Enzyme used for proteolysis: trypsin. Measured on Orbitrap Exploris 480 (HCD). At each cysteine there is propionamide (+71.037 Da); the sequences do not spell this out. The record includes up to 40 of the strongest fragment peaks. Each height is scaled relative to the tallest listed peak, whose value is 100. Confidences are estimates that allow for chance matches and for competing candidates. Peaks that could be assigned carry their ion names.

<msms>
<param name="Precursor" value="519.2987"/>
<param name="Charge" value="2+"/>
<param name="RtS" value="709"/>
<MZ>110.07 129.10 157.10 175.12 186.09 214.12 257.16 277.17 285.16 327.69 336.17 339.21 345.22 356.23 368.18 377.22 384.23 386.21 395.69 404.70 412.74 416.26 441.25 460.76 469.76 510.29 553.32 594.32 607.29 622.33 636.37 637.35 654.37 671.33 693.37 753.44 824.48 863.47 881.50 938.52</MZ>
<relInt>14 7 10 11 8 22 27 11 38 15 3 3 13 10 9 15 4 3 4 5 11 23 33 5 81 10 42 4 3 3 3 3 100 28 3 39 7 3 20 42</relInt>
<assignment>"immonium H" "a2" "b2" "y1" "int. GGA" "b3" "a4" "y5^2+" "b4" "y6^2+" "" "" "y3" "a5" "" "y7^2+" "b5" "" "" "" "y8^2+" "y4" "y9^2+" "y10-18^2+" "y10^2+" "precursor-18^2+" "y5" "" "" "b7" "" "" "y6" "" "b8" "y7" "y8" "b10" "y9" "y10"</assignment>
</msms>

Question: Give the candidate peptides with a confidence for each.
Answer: VGGAVTHAGLR
Confidence: 99%
Runners-up: nothing close

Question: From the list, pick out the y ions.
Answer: y1, y3, y4, y5, y6, y7, y8, y9 and y10.

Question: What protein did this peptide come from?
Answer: Flavodoxin family protein (GFC01_00905, A0A6N7ILK0, Desulfofundulus thermobenzoicus), residues 115 to 125; it is shared, with other genes numbering 1.

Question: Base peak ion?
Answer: m/z 654.37, ion y6, the last 6 residues (THAGLR), charge 1+.